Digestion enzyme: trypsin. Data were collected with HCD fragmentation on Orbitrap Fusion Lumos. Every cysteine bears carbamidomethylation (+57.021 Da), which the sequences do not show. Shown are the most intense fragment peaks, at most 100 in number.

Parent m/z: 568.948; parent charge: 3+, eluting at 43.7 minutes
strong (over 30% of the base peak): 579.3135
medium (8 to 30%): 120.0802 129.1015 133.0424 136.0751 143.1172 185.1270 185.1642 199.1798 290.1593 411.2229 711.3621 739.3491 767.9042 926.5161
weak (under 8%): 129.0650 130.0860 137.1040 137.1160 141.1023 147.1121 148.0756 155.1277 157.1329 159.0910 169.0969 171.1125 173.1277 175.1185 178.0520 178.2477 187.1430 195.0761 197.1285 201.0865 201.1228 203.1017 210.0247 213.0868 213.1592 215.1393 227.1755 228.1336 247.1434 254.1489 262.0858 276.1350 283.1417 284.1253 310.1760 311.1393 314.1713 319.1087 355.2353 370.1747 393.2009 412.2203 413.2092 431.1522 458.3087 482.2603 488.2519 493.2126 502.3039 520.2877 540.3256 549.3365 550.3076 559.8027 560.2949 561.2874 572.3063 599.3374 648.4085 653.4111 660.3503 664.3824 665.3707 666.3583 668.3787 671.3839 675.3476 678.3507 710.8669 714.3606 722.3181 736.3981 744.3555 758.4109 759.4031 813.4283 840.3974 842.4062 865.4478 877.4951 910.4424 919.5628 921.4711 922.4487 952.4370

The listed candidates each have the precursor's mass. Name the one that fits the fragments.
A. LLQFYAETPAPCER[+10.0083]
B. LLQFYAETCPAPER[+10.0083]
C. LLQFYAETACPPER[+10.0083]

The peptide is LLQFYAETCPAPER[+10.0083] (B). The b and y ions that match come to 11 for A, 15 for B and 12 for C.

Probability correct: 0.99
What each peak is:
immonium F 120.08
immonium C(cam) 133.04
immonium Y 136.08
PA-28 internal 141.10
PA internal 169.10
y1 185.13
a2 199.18
AE internal 201.09
b2 227.18
TC internal 262.09
QF internal 276.14
y5^2 290.16
FY internal 311.14
y2 314.17
b3 355.24
y6^2 370.17
y3 411.22
y4 482.26
b4 502.30
y5 579.31
b5 665.37
y6-17 722.32
b6 736.40
y6 739.35
y7 840.40
b7 865.45